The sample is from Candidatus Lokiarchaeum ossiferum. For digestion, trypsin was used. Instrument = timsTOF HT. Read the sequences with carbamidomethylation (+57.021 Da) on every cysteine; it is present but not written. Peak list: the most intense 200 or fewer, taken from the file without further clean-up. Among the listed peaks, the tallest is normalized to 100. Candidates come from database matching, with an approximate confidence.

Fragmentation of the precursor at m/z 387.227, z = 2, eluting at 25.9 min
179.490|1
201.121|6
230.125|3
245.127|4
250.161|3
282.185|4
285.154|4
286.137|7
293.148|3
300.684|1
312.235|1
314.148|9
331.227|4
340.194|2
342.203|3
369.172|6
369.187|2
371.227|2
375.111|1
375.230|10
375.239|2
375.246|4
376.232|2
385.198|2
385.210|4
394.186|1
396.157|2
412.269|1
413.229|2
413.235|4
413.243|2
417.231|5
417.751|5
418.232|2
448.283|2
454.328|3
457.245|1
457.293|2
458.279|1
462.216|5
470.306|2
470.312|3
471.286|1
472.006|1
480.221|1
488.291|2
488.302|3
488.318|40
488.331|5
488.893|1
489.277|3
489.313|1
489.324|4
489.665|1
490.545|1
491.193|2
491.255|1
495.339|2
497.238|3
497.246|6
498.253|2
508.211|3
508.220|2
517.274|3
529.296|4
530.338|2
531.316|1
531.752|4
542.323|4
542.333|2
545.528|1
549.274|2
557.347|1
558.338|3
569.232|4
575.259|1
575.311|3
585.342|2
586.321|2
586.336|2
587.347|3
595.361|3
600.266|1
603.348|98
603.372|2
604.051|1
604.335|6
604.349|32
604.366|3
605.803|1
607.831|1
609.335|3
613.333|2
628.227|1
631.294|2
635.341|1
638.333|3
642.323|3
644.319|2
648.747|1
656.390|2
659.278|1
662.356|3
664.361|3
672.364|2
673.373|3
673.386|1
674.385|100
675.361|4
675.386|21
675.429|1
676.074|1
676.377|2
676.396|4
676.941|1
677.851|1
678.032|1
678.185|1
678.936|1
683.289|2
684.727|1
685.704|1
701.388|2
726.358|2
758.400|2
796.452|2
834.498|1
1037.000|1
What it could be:
1. VADIISR (0.85)
2. another sequence or form (0.15)
Elemental formula: C33H60N10O11
From protein: 4Fe-4S ferredoxin-type domain-containing protein (NEF87_001208, A0ABY6HN34)
Residues: 106-112
Species: Candidatus Lokiarchaeum
Order not shown by the fragments: I5-R7
Assigned peaks:
245.127,y2-NH3
286.137,b3
342.203,int(DII)
375.239,y3
413.243,int(ADII)
470.306,y4-H2O
471.286,y4-NH3
488.318,y4
585.342,y5-H2O
586.321,y5-NH3
603.348,y5
674.385,y6
675.386,y6 13C